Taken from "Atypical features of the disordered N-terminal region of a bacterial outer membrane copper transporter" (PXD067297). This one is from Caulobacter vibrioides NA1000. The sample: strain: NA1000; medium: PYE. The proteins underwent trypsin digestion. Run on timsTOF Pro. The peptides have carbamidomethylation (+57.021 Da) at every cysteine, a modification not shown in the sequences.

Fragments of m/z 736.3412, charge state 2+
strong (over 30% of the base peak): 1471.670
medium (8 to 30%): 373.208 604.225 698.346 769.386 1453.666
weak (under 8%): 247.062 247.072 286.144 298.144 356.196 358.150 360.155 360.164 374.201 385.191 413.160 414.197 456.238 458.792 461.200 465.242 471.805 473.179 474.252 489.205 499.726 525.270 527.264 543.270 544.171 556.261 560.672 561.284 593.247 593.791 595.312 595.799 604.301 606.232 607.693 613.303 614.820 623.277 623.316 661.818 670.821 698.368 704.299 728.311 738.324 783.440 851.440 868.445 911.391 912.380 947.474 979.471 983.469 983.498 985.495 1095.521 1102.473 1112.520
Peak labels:
m/z 247.072: b2
m/z 360.155: b3
m/z 373.208: y3
m/z 385.191: y7^2+
m/z 456.238: y4-H2O
m/z 474.252: y4
m/z 489.205: b4
m/z 543.270: y5-H2O
m/z 561.284: y5
m/z 604.225: b5
m/z 604.301: y11-H2O^2+
m/z 613.303: y11^2+
m/z 661.818: y12-H2O^2+
m/z 670.821: y12^2+
m/z 698.346: y6
m/z 769.386: y7
m/z 851.440: y8-NH3
m/z 868.445: y8
m/z 911.391: b8
m/z 983.469: y9
m/z 1112.520: y10
m/z 1471.670: precursor
Hits: {"MDIEDVAHSTPEK": "99%"}
Molecular formula: C61H98N16O24S | Calculated mass: 1470.6661 Da | Error: +1.2 ppm | Share of listed intensity explained: 65% | Backbone bonds with an ion: 10 of 12 | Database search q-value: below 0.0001 | Protein: Succinate--CoA ligase [ADP-forming] subunit beta (sucC, B8GYZ1) | Termini: one end was not made by the enzyme | Residues the ladder does not order: P11-K13